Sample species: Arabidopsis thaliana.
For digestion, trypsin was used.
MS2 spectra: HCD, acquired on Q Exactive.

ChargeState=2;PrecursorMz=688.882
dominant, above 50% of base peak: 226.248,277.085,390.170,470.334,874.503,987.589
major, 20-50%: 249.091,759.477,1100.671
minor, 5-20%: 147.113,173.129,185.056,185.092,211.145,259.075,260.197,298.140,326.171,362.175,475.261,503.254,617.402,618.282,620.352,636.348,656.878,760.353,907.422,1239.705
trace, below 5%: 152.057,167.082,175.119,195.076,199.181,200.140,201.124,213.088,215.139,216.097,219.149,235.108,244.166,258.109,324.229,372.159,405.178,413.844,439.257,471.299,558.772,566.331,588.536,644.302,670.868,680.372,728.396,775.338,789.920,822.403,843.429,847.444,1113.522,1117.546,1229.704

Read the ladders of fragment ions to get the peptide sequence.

The precursor, m/z 688.882 with charge state 2+, has neutral mass 1375.749 Da.

We read the y series from the C-terminus, starting from water plus a proton (19.018):
y1 147.113: +128.095 = K
y2 260.197: +113.084 = L/I
y4 470.334: +210.137 = maybe L/I + P; order not shown
y5 617.402: +147.068 = F
y7 759.477: +142.075 = tentatively A + A
y8 874.503: +115.026 = D
y9 987.589: +113.086 = L/I
y10 1100.671: +113.082 = L/I
y11 1229.704: +129.033 = E
Gap from the last y ion to MH+: 147.05 = M(+15.99)

The b-ion series, read from the N-terminus, with a start of 1.007 (one proton):
b2 277.085: +276.078 = maybe E + M(+15.99); order not shown
b3 390.170: +113.085 = L/I
b4 503.254: +113.084 = L/I
b5 618.282: +115.028 = D
b7 760.353: +142.071 = tentatively A + A
b8 907.422: +147.069 = F

The steps fix M(ox)ELLD(142.071 Da)F(210.137 Da)LK, where a mass stands for residues that they leave open. Any L could be I.

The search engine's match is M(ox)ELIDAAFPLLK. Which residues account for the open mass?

- AA: calculated 142.074, observed 142.071
- PL: calculated 210.137, observed 210.137
Peptide mass: 1375.742 Da (calculated).

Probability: 0.99
Identified fragments: 147.113 (y1) | 211.145 (int PL) | 213.088 (b2-CH4SO) | 249.091 (a2) | 258.109 (int DAA) | 259.075 (b2-H2O) | 260.197 (y2) | 277.085 (b2) | 324.229 (int PLL) | 326.171 (b3-CH4SO) | 362.175 (a3) | 372.159 (b3-H2O) | 390.170 (b3) | 405.178 (int DAAF) | 439.257 (b4-CH4SO) | 470.334 (y4) | 471.299 (int FPLL) | 475.261 (a4) | 503.254 (b4) | 617.402 (y5) | 618.282 (b5) | 656.878 (p-CH4SO(2+)) | 680.372 (p-NH3(2+)) | 759.477 (y7) | 760.353 (b7) | 843.429 (b8-CH4SO) | 874.503 (y8) | 907.422 (b8) | 987.589 (y9) | 1100.671 (y10) | 1229.704 (y11)